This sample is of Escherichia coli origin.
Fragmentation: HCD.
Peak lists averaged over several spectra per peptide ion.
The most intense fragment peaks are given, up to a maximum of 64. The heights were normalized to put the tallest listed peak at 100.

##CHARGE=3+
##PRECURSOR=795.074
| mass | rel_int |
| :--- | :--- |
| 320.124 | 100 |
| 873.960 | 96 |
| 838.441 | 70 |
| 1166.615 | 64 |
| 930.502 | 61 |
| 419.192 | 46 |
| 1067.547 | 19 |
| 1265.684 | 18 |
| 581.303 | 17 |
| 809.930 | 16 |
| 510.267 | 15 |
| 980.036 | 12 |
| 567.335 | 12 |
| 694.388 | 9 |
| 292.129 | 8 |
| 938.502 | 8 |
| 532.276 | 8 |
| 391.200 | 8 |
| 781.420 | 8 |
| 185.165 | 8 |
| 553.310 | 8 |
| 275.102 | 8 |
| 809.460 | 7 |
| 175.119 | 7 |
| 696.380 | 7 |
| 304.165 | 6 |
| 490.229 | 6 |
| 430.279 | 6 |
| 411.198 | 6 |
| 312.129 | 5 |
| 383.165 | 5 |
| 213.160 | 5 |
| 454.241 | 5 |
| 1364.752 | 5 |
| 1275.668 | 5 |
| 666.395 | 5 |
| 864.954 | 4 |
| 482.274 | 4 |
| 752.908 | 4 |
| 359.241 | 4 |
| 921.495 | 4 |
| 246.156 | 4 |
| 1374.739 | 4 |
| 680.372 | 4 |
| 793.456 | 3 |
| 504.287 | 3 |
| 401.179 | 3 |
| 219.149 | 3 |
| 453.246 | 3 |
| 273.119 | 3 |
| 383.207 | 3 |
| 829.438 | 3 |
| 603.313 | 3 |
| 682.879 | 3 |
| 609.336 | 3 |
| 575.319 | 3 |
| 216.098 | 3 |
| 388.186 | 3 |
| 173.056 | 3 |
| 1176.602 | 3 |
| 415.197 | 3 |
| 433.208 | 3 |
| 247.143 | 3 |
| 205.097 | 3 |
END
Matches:
1. DGFVIAGGGGM[Carbamidomethyl]VVVEELEHALAR [99%]
Mods: carbamidomethylation on M11
Elemental formula: C104H167N29O33S
Protein match: 3-oxoacyl-[acyl-carrier-protein] synthase 1 (fabB, P0A953)
Taxon: Escherichia coli
Residues the ladder does not order: D1-G2, G7-M11
Labelled peaks: y1 at 175.119, y2 at 246.156, y3 at 359.241, y4 at 430.279, y5 at 567.335, y6 at 696.380, y7 at 809.460, y8 at 938.502, y9 at 1067.547, y10 at 1166.615, y11 at 1265.684, y12 at 1364.752, y12^2 at 682.879, b2 at 173.056, b3 at 320.124, b4 at 419.192, b5 at 532.276, b6 at 603.313, b4-18 at 401.179, a3 at 292.129, a4 at 391.200, a5 at 504.287, a6 at 575.319, internal VI-28 at 185.165, internal GF at 205.097, internal VI at 213.160, internal FV-28 at 219.149, internal FV at 247.143, internal GFV at 304.165